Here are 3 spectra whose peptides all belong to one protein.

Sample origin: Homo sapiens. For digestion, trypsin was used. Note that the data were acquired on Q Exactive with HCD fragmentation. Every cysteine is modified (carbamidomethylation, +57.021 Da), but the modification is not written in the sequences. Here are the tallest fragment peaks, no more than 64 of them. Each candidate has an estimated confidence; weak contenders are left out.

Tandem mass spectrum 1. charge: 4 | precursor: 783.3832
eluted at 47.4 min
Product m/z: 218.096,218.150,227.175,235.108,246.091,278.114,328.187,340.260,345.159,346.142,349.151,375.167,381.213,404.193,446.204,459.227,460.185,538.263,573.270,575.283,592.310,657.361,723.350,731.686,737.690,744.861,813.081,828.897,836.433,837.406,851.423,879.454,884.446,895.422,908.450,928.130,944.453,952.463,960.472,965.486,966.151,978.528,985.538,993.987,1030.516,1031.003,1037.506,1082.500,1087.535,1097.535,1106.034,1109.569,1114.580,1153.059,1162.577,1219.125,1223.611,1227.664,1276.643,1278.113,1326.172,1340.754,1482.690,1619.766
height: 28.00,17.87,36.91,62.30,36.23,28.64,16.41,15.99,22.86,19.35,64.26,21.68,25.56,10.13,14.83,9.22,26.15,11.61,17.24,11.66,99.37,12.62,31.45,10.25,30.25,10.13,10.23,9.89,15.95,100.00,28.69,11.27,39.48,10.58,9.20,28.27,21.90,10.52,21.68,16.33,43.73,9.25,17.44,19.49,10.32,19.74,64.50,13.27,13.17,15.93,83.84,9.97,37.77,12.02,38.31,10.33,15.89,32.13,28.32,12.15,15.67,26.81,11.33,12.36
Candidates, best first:
#1 AYNMVDIIHSVVDEREFFEIMPNYAK (prob. 99%)
Fragment ions:
- int. NM-CO, 218.096
- y(2), 218.150
- int. II, 227.175
- b(2), 235.108
- int. NM, 246.091
- int. YN, 278.114
- int. VDI, 328.187
- int. NMV, 345.159
- int. MVD, 346.142
- b(3), 349.151
- int. PNY, 375.167
- y(3), 381.213
- int. PNYA, 446.204
- int. MVDI, 459.227
- int. NMVD, 460.185
- y(5)-NH3, 575.283
- y(5), 592.310
- y(6), 723.350
- y(18) 3+, 737.690
- y(20) 3+, 813.081
- y(13)-NH3 2+, 828.897
- y(7), 836.433
- y(13) 2+, 837.406
- y(21) 3+, 851.423
- y(22) 3+, 884.446
- y(23) 3+, 928.130
- y(15) 2+, 944.453
- y(8), 965.486
- y(24) 3+, 966.151
- y(16) 2+, 993.987
- y(17) 2+, 1037.506
- y(18) 2+, 1106.034
- y(19) 2+, 1162.577
- y(20) 2+, 1219.125
- y(21) 2+, 1276.643
- y(22) 2+, 1326.172

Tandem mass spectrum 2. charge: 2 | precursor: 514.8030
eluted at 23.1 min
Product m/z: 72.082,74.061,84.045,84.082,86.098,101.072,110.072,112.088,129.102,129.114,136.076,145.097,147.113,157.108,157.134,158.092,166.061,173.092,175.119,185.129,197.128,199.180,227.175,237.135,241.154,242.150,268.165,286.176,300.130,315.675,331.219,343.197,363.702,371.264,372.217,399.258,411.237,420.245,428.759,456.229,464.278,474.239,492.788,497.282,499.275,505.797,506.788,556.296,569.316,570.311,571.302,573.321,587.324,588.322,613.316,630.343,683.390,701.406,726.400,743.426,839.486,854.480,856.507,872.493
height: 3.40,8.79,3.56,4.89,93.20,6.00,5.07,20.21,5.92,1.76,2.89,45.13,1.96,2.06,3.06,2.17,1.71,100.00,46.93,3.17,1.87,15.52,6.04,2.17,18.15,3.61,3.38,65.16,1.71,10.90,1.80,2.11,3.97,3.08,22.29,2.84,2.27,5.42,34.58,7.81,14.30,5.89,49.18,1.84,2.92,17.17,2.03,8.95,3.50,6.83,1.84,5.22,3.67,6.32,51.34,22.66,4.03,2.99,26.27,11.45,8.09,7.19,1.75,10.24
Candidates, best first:
#1 TALLGGGQRR (prob. 99%)
Fragment ions:
- a(1), 74.061
- immonium Q-NH3, 84.045
- immonium L/I, 86.098
- immonium Q, 101.072
- immonium R-NH3, 112.088
- immonium R, 129.114
- a(2), 145.097
- y(1)-H2O, 157.108
- int. AL-CO, 157.134
- y(1)-NH3, 158.092
- b(2), 173.092
- y(1), 175.119
- int. AL, 185.129
- int. LL-CO, 199.180
- int. LL, 227.175
- b(3)-H2O, 268.165
- b(3), 286.176
- int. GGGQ, 300.130
- y(6) 2+, 315.675
- y(2), 331.219
- y(7)-NH3 2+, 363.702
- a(4), 371.264
- y(7) 2+, 372.217
- b(4), 399.258
- y(8)-NH3 2+, 420.245
- y(8) 2+, 428.759
- y(9) 2+, 464.278
- y(4)-NH3, 499.275
- p-H2O 2+, 505.797
- y(5)-NH3, 556.296
- y(5), 573.321
- y(6)-NH3, 613.316
- y(6), 630.343
- y(7)-NH3, 726.400
- y(7), 743.426
- y(8)-NH3, 839.486
- b(9), 854.480
- y(8), 856.507

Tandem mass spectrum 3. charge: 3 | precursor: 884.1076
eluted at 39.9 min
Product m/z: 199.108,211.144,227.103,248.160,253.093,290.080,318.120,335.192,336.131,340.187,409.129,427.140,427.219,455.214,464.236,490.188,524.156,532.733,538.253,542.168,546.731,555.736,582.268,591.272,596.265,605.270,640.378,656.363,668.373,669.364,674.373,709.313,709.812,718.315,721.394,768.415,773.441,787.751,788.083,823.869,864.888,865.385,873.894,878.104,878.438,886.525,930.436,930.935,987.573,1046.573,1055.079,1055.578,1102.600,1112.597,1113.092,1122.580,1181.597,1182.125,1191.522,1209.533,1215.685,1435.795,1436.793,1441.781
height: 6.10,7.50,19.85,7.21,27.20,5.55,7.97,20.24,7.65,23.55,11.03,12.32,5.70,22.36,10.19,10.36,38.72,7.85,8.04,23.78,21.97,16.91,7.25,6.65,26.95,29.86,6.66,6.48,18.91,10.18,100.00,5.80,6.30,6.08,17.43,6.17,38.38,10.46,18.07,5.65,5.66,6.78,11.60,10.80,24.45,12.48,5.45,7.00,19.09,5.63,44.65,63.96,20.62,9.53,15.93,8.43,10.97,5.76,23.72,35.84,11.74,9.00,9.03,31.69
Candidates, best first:
#1 ECHDPSDRLVPELDTIVPLESTK (prob. 99%)
Fragment ions:
- int. PE-CO, 199.108
- int. PL, 211.144
- int. PE, 227.103
- y(2), 248.160
- int. HD, 253.093
- b(2), 290.080
- y(3), 335.192
- int. PEL, 340.187
- b(3)-H2O, 409.129
- b(3), 427.140
- int. PLES, 427.219
- int. PELD, 455.214
- y(4), 464.236
- b(8)-H2O 2+, 490.188
- b(4)-H2O, 524.156
- b(4), 542.168
- b(9)-H2O 2+, 546.731
- b(9) 2+, 555.736
- b(10)-H2O 2+, 596.265
- b(10) 2+, 605.270
- y(6)-H2O, 656.363
- int. PSDRLV, 668.373
- y(6), 674.373
- b(12)-H2O 2+, 709.313
- b(12)-H2O 2+ M+1, 709.812
- b(12) 2+, 718.315
- y(13) 2+, 721.394
- y(7), 773.441
- y(21) 3+, 787.751
- y(21) 3+ M+1, 788.083
- b(15)-H2O 2+, 873.894
- p-H2O 3+, 878.104
- p-NH3 3+, 878.438
- y(8), 886.525
- b(16)-H2O 2+, 930.436
- b(16)-NH3 2+, 930.935
- y(9), 987.573
- y(19)-NH3 2+, 1046.573
- y(19) 2+, 1055.079
- y(19) 2+ M+1, 1055.578
- y(10), 1102.600
- y(20) 2+, 1112.597
- y(20) 2+ M+1, 1113.092
- b(10)-H2O, 1191.522
- b(10), 1209.533
- y(11), 1215.685
- y(13), 1441.781

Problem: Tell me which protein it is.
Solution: Propionyl-CoA carboxylase beta chain, mitochondrial (PCCB, P05166).

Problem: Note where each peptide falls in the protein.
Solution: TALLGGGQRR (45-54), ECHDPSDRLVPELDTIVPLESTK (290-312), AYNMVDIIHSVVDEREFFEIMPNYAK (313-338).

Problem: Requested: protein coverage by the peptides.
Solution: The coverage comes to 59 of 539 residues, or 11%.